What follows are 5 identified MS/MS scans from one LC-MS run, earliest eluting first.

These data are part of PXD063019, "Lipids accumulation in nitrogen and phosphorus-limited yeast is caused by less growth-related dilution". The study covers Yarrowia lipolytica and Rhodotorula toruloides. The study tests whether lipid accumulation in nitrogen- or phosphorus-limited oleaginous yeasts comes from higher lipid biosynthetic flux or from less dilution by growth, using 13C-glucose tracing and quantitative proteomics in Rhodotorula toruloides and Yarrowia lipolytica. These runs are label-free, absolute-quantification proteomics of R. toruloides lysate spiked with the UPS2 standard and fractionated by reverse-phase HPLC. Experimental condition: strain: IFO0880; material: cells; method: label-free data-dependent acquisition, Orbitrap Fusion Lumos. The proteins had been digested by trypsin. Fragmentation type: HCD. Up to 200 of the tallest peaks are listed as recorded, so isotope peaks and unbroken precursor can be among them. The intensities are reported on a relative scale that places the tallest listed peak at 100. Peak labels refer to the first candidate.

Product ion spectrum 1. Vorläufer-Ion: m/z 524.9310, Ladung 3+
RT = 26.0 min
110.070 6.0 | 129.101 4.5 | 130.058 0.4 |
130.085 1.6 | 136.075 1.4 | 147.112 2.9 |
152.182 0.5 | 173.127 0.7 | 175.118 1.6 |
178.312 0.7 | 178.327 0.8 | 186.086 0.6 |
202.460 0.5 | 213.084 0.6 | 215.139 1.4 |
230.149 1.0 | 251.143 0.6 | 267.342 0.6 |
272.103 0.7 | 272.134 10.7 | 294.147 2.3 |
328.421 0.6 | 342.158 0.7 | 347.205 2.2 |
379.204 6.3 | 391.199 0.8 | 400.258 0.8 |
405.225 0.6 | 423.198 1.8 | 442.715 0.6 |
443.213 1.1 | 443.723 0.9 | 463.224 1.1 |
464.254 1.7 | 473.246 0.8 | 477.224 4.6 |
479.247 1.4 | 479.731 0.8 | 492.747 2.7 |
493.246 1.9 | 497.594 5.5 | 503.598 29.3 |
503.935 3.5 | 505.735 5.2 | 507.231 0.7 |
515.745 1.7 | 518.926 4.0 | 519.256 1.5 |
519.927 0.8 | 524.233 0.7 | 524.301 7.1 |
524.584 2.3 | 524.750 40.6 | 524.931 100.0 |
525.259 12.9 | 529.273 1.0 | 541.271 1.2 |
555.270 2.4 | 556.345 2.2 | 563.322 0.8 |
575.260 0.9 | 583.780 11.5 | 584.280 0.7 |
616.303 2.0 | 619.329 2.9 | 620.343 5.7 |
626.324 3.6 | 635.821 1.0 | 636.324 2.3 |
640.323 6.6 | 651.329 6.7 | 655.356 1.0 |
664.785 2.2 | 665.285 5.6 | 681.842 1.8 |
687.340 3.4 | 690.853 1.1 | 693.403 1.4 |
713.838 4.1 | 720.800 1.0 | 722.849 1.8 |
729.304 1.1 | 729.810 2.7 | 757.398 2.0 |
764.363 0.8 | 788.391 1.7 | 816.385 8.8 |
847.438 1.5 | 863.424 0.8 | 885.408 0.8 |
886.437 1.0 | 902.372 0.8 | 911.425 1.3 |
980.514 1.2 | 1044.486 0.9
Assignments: 110.070: H immonium | 129.101: y1-H2O | 130.085: y1-NH3 | 147.112: y1 | 230.149: y2-CH4SO | 272.134: b2 | 294.147: y2 | 347.205: y7-CH4SO(2+) | 379.204: y7(2+) | 443.723: y8(2+) | 477.224: b9(2+) | 479.247: y9(2+) | 503.598: prec-CH4SO(3+) | 503.935: prec-CH4SO(3+) isotope | 505.735: b10(2+) | 518.926: prec-H2O(3+) | 519.256: prec-H2O(3+) isotope | 524.931: prec(3+) | 529.273: b5 | 556.345: y6-CH4SO | 563.322: y5 | 616.303: b6 | 619.329: y13-CH4SO(2+) | 620.343: y6 | 640.323: b13(2+) | 651.329: y13(2+) | 687.340: b7 | 693.403: y7-CH4SO | 713.838: b14(2+) | 757.398: y7 | 788.391: a8 | 816.385: b8 | 886.437: y8 | 980.514: y10-CH4SO
Assignment: RDGSISAEHGLGVM(+15.99)K 99%
Mods: oxidation on M14; Order not shown by the fragments: R1-D2, G3-I5, L11-V13

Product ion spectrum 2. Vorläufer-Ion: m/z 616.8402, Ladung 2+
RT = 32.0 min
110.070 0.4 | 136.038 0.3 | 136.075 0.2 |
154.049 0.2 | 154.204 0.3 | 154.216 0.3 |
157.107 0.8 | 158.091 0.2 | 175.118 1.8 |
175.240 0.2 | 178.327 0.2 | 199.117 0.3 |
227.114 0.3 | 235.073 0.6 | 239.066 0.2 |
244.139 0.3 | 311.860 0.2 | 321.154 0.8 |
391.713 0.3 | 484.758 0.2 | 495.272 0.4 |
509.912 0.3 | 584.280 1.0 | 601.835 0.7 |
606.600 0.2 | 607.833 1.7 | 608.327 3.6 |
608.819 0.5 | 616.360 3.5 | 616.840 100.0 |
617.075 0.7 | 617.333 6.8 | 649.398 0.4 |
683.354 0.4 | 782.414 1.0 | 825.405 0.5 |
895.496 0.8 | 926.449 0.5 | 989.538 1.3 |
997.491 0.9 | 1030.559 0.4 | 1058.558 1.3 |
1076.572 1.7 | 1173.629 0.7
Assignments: 136.075: Y immonium | 157.107: y1-H2O | 158.091: y1-NH3 | 175.118: y1 | 227.114: b2-NH3 | 244.139: b2 | 321.154: y2-NH3 | 391.713: b7(2+) | 495.272: y8(2+) | 584.280: b5 | 607.833: prec-H2O(2+) | 608.327: prec-NH3(2+) | 616.840: prec(2+) | 649.398: y5 | 683.354: b6 | 782.414: b7 | 895.496: b8 | 989.538: y8 | 1030.559: a9 | 1058.558: b9 | 1076.572: y9
Assignment: RSPNEVVIYR 99%
Mods: none; Order not shown by the fragments: P3-E5

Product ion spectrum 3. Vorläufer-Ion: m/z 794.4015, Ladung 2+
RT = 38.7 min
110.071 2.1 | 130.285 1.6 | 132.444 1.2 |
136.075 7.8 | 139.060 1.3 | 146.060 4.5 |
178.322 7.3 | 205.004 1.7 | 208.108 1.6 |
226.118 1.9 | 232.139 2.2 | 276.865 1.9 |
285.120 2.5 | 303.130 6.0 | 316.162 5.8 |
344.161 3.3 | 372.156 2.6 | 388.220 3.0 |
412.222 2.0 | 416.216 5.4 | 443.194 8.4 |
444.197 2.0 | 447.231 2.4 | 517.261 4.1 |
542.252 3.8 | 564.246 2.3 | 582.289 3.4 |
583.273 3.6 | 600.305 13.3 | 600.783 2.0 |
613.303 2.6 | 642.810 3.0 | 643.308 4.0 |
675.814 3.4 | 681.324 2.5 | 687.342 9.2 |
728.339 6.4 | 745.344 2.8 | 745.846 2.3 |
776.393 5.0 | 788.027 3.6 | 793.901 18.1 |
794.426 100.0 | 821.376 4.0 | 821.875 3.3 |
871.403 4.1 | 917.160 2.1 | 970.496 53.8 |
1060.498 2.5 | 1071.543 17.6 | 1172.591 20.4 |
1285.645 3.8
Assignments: 285.120: b3-H2O | 303.130: b3 | 388.220: a4 | 416.216: b4 | 517.261: b5 | 600.305: y6 | 687.342: y7 | 970.496: y10 | 1071.543: y11 | 1172.591: y12
Assignment: STNLTTPSVSPGPSSR 90%
Mods: none; Order not shown by the fragments: S1-N3, P7-V9, P11-R16

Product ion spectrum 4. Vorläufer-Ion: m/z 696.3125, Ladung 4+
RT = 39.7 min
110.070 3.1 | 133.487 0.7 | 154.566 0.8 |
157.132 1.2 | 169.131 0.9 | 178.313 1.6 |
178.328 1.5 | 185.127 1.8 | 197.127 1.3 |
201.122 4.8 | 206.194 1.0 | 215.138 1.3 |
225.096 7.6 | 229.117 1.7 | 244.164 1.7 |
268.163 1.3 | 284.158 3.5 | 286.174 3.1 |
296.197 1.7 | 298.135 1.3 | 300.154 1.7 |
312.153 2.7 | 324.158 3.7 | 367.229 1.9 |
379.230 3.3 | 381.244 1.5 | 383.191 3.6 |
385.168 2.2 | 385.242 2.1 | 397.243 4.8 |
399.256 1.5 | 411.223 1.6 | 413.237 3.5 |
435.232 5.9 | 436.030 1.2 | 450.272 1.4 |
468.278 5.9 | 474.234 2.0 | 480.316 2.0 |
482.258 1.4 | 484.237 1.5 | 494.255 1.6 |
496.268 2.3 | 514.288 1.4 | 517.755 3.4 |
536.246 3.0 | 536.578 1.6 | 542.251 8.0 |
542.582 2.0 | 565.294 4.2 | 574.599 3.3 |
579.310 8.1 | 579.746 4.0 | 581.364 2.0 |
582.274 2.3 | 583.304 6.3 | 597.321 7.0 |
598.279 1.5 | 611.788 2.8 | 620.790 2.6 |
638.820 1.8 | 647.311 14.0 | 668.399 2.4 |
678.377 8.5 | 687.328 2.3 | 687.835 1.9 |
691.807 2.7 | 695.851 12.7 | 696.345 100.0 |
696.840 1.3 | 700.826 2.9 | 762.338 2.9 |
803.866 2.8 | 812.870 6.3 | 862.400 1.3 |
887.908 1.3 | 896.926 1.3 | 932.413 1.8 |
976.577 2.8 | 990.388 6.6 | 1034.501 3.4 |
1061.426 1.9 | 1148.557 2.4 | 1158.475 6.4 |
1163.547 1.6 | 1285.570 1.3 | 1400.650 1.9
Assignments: 110.070: H immonium | 225.096: b2 | 284.158: int(SPV) | 324.158: y5(2+) | 385.168: int(PTAD) | 435.232: y3 | 542.251: b15(3+) | 542.582: b15(3+) isotope | 574.599: b16(3+) | 579.746: y9(2+) | 598.279: b17(3+) | 611.788: b11-H2O(2+) | 620.790: b11(2+) | 647.311: y5 | 691.807: prec-H2O(4+) | 762.338: y6 | 803.866: b15-H2O(2+) | 812.870: b15(2+) | 887.908: b17-H2O(2+) | 896.926: b17(2+) | 990.388: y7 | 1061.426: y8 | 1158.475: y9
Assignment: HSPVYTPHPSHPTADPAC(+125.05)DPDYPR 90%
Mods: N-ethylmaleimide on C18; Order not shown by the fragments: H1-S2, P3-H11, P12-D15, P20-D21, Y22-R24

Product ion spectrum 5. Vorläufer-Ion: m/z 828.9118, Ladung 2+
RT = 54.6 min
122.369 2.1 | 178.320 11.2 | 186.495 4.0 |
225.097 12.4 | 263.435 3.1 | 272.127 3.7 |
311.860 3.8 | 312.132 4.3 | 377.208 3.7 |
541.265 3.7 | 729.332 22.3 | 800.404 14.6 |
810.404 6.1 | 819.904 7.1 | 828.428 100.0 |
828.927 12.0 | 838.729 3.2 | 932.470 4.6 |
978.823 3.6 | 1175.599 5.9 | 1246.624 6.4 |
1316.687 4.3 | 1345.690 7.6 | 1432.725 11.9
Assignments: 225.097: b2 | 312.132: b3 | 819.904: prec-H2O(2+) | 1175.599: y11 | 1246.624: y12 | 1345.690: y13 | 1432.725: y14
Assignment: SHSVATDLGDVDALTR 90%
Mods: none; Order not shown by the fragments: S1-H2, T6-R16